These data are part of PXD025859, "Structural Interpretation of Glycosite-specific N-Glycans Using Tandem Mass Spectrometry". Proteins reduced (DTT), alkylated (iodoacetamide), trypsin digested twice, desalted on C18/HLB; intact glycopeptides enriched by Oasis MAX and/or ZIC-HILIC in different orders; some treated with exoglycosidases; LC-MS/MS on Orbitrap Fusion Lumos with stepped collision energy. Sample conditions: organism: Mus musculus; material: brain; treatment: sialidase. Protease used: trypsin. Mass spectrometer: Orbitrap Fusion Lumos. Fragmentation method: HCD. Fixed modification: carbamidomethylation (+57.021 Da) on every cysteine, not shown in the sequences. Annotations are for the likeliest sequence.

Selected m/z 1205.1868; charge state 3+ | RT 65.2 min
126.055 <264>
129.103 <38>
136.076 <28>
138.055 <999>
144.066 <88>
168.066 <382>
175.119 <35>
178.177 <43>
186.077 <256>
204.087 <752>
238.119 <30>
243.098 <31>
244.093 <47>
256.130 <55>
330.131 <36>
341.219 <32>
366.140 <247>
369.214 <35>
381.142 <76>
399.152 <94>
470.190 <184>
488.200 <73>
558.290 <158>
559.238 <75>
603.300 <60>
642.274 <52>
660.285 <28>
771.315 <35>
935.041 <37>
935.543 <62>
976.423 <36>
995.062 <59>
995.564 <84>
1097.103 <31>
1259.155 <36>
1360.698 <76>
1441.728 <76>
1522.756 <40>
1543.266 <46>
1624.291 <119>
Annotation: no ion series assigned
Best hit: no reliable match